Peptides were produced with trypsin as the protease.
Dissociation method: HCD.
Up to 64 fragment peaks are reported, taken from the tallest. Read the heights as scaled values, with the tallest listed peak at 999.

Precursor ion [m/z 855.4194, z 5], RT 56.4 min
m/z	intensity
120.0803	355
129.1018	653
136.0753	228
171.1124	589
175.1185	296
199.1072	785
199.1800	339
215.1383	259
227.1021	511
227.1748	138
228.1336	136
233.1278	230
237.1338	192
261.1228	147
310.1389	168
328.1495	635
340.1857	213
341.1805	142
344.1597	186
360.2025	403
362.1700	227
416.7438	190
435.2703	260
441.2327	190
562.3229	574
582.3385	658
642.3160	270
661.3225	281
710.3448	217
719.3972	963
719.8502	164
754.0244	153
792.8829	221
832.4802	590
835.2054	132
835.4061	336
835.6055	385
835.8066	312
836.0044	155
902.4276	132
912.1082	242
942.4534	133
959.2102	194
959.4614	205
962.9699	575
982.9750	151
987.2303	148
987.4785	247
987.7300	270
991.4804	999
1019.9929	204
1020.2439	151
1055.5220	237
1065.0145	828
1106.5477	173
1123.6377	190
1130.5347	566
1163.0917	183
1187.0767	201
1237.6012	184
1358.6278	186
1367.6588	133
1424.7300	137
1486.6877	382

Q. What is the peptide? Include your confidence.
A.
1. TPELNLDQFHDKTPYTIMFGPDKC(+57.02)GEDYKLHFIFR	0.99

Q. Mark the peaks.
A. imm. F 120.08, imm. Y 136.08, a2 171.11, y1 175.12, b2 199.11, int. TI 215.14, int. PE 227.10, int. LN 228.13, int. PY-CO 233.13, int. PY 261.12, b3-H2O 310.14, b3 328.15, int. PEL 340.19, int. PDK 341.18, int. TPY-H2O 344.16, y5++ 360.20, int. TPY 362.17, y6++ 416.74, y3 435.27, b4 441.23, y8++ 562.32, y4 582.34, y15+++ 642.32, y16+++ 661.32, y17+++ 710.34, y5 719.40, b12++ 719.85, y18+++ 754.02, y12++ 792.88, y6 832.48, y34^5 835.21, y34^5 13C 835.41, y34^5 13C2 835.61, y34^5 13C3 835.81, y22+++ 912.11, y15++ 962.97, y16-NH3++ 982.98, y16++ 991.48, y17++ 1065.01, y8 1123.64, y18++ 1130.53, y19++ 1187.08, y20++ 1237.60, y22++ 1367.66, y11 1424.73